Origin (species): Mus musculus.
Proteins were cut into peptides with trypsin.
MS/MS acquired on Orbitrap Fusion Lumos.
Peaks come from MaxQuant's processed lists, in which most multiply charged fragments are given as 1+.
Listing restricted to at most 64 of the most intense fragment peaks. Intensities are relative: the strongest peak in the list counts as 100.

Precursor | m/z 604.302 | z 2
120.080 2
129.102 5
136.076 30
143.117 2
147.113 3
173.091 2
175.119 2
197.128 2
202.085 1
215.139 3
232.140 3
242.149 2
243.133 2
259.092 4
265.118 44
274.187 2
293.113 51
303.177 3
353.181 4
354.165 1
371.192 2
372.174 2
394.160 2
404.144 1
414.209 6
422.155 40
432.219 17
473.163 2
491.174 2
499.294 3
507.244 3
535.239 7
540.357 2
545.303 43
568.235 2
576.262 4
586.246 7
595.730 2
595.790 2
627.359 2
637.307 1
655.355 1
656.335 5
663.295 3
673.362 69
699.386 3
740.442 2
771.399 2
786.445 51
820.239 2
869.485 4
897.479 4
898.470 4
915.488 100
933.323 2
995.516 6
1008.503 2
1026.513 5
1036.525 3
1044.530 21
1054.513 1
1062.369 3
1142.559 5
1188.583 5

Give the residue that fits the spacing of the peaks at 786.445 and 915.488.
Gap of 129.043 observed, consistent with residue mass 129.043 for glutamate (E).

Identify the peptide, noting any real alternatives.
YEELQIT(fo)AGR
Estimated confidence: 90%
Lower-ranked matches: none in contention

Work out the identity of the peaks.
175.119 is y1 +R, 232.140 is y2 +G, 303.177 is y3 +A, 432.219 is y4 +T(fo), 545.303 is y5 +I, 673.362 is y6 +Q, 786.445 is y7 +L, 915.488 is y8 +E, 1044.530 is y9 +E, 293.113 is b2 +YE, 422.155 is b3 +E, 535.239 is b4 +L, 663.295 is b5 +Q, 414.209 is y4-18, 655.355 is y6-18, 656.335 is y6-17, 897.479 is y8-18, 1026.513 is y9-18, 404.144 is b3-18, 265.118 is a2, 394.160 is a3, 507.244 is a4, 595.790 is precursor-17^2, 215.139 is internal-EL-28, 242.149 is internal-LQ, 243.133 is internal-EL, 259.092 is internal-EE, 353.181 is internal-ELQ-18, 354.165 is internal-EEL-18, 371.192 is internal-ELQ, 372.174 is internal-EEL, 136.076 is imm Y

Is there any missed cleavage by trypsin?
Zero missed sites.

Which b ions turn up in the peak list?
b2, b3, b4 and b5.